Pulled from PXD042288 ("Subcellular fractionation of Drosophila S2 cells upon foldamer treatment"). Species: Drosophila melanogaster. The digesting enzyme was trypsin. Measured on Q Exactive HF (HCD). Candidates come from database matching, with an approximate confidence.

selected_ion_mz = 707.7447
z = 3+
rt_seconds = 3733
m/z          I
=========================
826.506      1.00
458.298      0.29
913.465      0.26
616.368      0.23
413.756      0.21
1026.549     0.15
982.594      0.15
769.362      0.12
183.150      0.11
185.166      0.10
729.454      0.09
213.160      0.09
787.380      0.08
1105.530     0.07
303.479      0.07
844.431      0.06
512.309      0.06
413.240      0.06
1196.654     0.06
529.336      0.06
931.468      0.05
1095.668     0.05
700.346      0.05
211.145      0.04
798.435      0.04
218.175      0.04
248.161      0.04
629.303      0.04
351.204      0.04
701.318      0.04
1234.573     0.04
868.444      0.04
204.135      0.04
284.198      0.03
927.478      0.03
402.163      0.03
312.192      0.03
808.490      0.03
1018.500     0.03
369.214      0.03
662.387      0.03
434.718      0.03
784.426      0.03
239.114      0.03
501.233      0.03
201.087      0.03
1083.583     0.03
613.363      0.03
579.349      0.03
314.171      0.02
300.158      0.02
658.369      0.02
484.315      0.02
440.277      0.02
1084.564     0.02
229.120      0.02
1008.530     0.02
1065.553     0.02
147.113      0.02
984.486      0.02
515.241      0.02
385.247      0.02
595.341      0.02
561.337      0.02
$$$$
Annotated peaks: 147.113 y1, 248.161 y2, 458.298 y4, 529.336 y5, 616.368 y6, 729.454 y7, 826.506 y8, 413.756 y8++, 982.594 y10, 213.160 b2, 284.198 b3, 413.240 b4, 512.309 b5, 613.363 b6, 798.435 b8, 913.465 b9, 1026.549 b10, 1196.654 b12, 808.490 y8-H2O, 595.341 b6-H2O, 1008.530 b10-H2O, 185.166 a2, 385.247 a4, 484.315 a5, 183.150 internal-PL-CO, 201.087 internal-AE, 211.145 internal-PL, 229.120 internal-EV, 300.158 internal-AEV, 312.192 internal-PLT, 314.171 internal-LAE, 369.214 internal-PLSA, 402.163 internal-TGQD, 579.349 internal-PLSAPL
Hits:
* VLAEVTGQDLLGVPLSAPLTK	99%
Chemical formula: C96H165N23O30; Error: +1.4 ppm; Explained intensity: 74%; Bonds covered: 17 of 20; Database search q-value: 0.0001; Precursor neutral mass: 2120.212 Da; Stretches of unproven order: V1-L2, G7-Q8, P18-L19